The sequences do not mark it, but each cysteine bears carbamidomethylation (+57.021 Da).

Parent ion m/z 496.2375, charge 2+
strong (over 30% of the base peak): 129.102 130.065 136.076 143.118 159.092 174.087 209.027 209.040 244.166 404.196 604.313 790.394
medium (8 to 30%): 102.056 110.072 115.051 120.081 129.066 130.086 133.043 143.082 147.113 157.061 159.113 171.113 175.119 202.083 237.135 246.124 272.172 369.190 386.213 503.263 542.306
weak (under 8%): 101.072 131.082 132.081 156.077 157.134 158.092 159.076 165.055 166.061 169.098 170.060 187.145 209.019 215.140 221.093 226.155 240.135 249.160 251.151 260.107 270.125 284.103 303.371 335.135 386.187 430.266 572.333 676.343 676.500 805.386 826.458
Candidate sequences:
#1 NSWTVCPK (confidence 0.99)
Formula: C43H66N12O13S
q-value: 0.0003
Order not fixed by the main ion series: N1-S2
Interpreted peaks: {"129.10": "y1-H2O", "130.09": "y1-NH3", "133.04": "C(cam) immonium", "147.11": "y1", "159.09": "W immonium", "174.09": "a2", "202.08": "b2", "226.16": "y2-H2O", "244.17": "y2", "386.19": "y3-H2O", "404.20": "y3", "503.26": "y4", "604.31": "y5", "790.39": "y6"}

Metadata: Organism of origin: Macrostomum lignano. Recorded for this sample: strain: DV1; material: tail tissue; extract: deglycosylated. Proteins were proteolysed with trypsin. Fragmentation: HCD; instrument: Q Exactive.